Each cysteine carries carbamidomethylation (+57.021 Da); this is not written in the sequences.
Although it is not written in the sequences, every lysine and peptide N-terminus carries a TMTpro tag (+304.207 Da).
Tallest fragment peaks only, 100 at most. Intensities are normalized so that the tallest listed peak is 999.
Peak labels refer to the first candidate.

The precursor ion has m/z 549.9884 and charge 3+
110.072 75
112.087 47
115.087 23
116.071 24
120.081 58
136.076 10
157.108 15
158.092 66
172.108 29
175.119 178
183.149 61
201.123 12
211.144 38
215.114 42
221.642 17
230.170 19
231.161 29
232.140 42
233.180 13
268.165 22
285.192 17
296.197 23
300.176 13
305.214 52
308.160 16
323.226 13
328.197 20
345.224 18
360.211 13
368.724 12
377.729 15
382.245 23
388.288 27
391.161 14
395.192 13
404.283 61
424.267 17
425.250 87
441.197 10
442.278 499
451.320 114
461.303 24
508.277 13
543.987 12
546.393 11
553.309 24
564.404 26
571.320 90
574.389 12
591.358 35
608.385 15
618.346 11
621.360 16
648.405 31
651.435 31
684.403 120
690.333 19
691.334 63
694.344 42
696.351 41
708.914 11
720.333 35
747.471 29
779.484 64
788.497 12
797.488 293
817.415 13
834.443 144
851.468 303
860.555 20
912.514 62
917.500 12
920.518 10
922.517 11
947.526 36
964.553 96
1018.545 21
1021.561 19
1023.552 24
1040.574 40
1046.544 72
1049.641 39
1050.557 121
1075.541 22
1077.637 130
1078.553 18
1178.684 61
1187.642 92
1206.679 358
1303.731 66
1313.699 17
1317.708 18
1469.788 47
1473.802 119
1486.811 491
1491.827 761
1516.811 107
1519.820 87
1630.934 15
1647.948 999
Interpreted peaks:
immonium R-NH3 112.087
immonium F 120.081
y1-H2O 157.108
y1-NH3 158.092
y1 175.119
int PL-CO 183.149
int PL 211.144
y2-NH3 215.114
y4++ 221.642
b1++ 231.161
y2 232.140
int PLG 268.165
tag ion 305.214
y3-NH3 328.197
y3 345.224
b3-NH3++ 360.211
b3++ 368.724
int FQD 391.161
y4-H2O 424.267
y4-NH3 425.250
y4 442.278
precursor-H2O+++ 543.987
y5-H2O 553.309
y5 571.320
b2-NH3 591.358
b2 608.385
y6 684.403
b9++ 708.914
y7-H2O 779.484
y7 797.488
b4-NH3 834.443
b4 851.468
y8 912.514
b5-NH3 947.526
b5 964.553
y9-NH3 1023.552
y9 1040.574
a6 1049.641
b6 1077.637
a7 1178.684
y10 1187.642
b7 1206.679
b8 1303.731
precursor 1647.948
Possible peptides:
1. RFQDLLEPLGR (confident, 99%)
Chemical formula: C68[13C]7H123N19[15N]2O20; Mass error: +0.3 ppm; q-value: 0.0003; From protein: Spectrin beta chain, erythrocytic-like (LOC103067093, A0A9F2WA83); Position in protein: 1183-1193; Taxon: Python bivittatus; Observed mass: 1646.943 Da

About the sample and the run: Derived from Python bivittatus. Recorded for this sample: material: heart ventricle tissue; mixed: pooled feeding timepoints (TMT multiplex). Proteolysis: trypsin. Instrument for these spectra: Q Exactive HF-X. Processing: isotope clusters collapsed and converted to charge 1; other peaks left as measured.